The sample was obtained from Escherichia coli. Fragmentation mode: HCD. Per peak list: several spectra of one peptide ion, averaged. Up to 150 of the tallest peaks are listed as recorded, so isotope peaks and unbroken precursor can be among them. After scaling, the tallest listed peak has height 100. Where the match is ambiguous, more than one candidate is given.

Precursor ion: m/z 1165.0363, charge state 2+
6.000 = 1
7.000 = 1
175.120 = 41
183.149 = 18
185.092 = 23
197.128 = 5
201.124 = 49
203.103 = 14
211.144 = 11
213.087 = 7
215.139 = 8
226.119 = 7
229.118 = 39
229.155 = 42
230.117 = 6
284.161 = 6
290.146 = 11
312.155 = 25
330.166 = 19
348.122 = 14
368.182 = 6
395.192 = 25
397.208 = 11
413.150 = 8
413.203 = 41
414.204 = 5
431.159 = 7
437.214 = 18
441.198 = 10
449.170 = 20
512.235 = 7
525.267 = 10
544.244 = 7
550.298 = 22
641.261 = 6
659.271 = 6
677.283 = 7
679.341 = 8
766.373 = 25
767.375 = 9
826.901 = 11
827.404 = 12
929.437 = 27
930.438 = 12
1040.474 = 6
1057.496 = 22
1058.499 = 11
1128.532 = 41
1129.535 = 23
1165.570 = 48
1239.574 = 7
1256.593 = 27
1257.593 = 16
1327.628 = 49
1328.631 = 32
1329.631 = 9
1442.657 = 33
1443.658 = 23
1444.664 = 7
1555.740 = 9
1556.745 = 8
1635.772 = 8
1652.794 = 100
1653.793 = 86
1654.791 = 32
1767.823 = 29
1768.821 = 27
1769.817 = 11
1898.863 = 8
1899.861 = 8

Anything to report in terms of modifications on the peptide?
No modification to report.

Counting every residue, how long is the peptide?
The peptide is 20 residues long.

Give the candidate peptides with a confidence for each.
DLTTMDPLDAQAQYSELFDR (almost certain)

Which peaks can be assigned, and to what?
175.120 = y1; 183.149 = int PL-CO; 185.092 = int DP-CO; 197.128 = int LT-H2O; 201.124 = a2; 203.103 = int TT; 211.144 = int PL; 213.087 = int DP; 215.139 = int LT; 229.118 = b2; 230.117 = b2 M+1; 290.146 = y2; 312.155 = b3-H2O; 330.166 = b3; 348.122 = int TMD; 397.208 = int PLDA; 413.203 = b4-H2O; 414.204 = b4-H2O M+1; 437.214 = y3; 441.198 = int DPLD; 449.170 = int TTMD; 525.267 = int PLDAQ; 544.244 = b5-H2O; 550.298 = y4; 659.271 = b6-H2O; 677.283 = b6; 679.341 = y5; 766.373 = y6; 767.375 = y6 M+1; 826.901 = y14^2+; 827.404 = y14^2+ M+1; 929.437 = y7; 930.438 = y7 M+1; 1040.474 = y8-NH3; 1057.496 = y8; 1058.499 = y8 M+1; 1128.532 = y9; 1129.535 = y9 M+1; 1239.574 = y10-NH3; 1256.593 = y10; 1257.593 = y10 M+1; 1327.628 = y11; 1328.631 = y11 M+1; 1329.631 = y11 M+2; 1442.657 = y12; 1443.658 = y12 M+1; 1444.664 = y12 M+2; 1555.740 = y13; 1556.745 = y13 M+1; 1635.772 = y14-NH3; 1652.794 = y14; 1653.793 = y14 M+1; 1654.791 = y14 M+2; 1767.823 = y15; 1768.821 = y15 M+1; 1769.817 = y15 M+2; 1898.863 = y16; 1899.861 = y16 M+1

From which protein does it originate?
Nitrate reductase molybdenum cofactor assembly chaperone NarJ (narJ, P0AF26), residues 49 to 68.